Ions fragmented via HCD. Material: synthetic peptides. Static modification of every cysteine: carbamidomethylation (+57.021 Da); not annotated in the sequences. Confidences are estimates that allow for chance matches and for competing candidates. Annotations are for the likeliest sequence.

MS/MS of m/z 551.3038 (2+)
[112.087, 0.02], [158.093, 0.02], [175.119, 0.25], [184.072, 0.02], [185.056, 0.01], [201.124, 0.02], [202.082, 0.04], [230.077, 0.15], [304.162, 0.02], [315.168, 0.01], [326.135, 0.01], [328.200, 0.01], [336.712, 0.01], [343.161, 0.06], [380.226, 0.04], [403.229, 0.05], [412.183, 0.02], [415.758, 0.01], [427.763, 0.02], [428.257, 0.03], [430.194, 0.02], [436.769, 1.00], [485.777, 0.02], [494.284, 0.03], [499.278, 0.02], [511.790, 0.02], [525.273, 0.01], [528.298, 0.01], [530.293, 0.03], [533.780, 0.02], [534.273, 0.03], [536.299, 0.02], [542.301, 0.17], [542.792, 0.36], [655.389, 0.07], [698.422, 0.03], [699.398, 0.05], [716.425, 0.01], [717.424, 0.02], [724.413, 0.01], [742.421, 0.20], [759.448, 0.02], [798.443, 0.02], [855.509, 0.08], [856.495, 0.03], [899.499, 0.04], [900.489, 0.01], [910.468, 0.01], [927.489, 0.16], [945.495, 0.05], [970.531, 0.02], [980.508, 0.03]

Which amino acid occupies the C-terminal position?
Arginine (R)

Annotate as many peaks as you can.
175.119  y1 +R
304.162  y2 +E
403.229  y3 +V
336.712  y5 2+ +LR
759.448  y6 +S
380.226  y6 2+
436.769  y7 2+ +L
494.284  y8 2+ +D
230.077  b2 +ND
343.161  b3 +L
430.194  b4 +S
798.443  b7 +LRV
927.489  b8 +E
158.093  y1-NH3
655.389  y5-NH3
328.200  y5-NH3 2+
742.421  y6-NH3
855.509  y7-NH3
427.763  y7-H2O 2+
428.257  y7-NH3 2+
970.531  y8-NH3
326.135  b3-NH3
412.183  b4-H2O
525.273  b5-H2O
910.468  b8-NH3
202.082  a2
315.168  a3
899.499  a8
542.301  p-H2O 2+
542.792  p-NH3 2+
201.124  internal LS
112.087  imm. R-NH3

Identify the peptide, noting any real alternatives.
  NDLSLRVER, 99%